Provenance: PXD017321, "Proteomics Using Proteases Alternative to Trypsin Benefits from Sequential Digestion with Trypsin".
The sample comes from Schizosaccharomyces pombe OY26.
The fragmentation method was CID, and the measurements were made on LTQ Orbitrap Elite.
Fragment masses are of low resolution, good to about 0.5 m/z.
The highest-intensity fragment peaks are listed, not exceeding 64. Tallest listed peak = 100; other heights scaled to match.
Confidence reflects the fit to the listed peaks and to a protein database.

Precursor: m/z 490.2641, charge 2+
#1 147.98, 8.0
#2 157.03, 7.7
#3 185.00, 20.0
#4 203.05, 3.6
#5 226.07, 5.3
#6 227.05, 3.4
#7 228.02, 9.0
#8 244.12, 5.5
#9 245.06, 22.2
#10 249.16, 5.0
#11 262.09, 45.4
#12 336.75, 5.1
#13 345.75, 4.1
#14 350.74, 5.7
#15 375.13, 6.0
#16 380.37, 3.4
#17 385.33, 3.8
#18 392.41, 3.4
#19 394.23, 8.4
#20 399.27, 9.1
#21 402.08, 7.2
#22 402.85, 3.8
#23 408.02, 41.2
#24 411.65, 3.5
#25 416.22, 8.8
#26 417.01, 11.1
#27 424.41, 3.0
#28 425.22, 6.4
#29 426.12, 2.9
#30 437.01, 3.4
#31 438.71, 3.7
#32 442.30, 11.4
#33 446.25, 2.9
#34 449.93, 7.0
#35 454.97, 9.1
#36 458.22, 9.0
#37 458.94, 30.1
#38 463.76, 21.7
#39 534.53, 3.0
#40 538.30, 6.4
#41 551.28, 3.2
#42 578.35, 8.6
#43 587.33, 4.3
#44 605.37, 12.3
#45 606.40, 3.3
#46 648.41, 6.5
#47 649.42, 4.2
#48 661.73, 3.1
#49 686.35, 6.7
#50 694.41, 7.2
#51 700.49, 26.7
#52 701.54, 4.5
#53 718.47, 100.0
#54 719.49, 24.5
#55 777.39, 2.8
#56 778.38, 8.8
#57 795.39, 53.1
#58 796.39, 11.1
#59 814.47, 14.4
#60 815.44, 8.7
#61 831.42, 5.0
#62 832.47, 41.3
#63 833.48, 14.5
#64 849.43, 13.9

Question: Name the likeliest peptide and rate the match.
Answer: ALTRYINE (confident, 99%)

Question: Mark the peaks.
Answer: 718.47: b6, 795.39: y6, 262.09: y2, 832.47: b7, 700.49: b6-H2O, 719.49: b6 isotope, 245.06: y2-NH3, 185.00: b2, 833.48: b7 isotope, 814.47: b7-H2O, 605.37: b5, 442.30: b4, 796.39: y6 isotope, 454.97: y7++, 778.38: y6-NH3, 147.98: y1, 694.41: y5, 425.22: b4-NH3, 538.30: y4, 375.13: y3, 244.12: y2-H2O, 587.33: b5-H2O, 606.40: b5 isotope, 777.39: y6-H2O